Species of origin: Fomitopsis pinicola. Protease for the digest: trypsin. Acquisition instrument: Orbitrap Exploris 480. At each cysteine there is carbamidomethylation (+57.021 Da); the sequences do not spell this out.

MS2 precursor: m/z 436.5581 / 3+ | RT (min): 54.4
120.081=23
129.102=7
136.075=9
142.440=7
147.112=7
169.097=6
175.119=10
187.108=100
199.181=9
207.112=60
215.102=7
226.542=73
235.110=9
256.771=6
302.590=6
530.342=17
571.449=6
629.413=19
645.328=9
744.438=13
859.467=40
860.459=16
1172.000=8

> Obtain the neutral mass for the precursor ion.
Evaluating 3 × (m/z − 1.00728) gives 1306.652 Da.

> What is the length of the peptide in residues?
The peptide is 11 residues long.

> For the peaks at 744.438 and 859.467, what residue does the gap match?
Observed difference: 115.029. Matching residue: aspartate (D). Residue mass: 115.027.

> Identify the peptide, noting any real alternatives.
DVSFDDVLNKR
How sure: 0.99

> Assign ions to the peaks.
187.108 [a2], 207.112 [internal-SF-CO], 859.467 [y7], 120.081 [imm(F)], 629.413 [y5], 530.342 [y4], 744.438 [y6], 175.119 [y1], 235.110 [internal-SF], 215.102 [b2]

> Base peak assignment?
The peak at m/z 187.108 is a2: the first 2 residues (DV), charge 1+, minus CO.

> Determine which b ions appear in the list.
b2.

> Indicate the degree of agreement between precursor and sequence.
The mass error is +0.6 ppm, as the calculated m/z is 436.5579.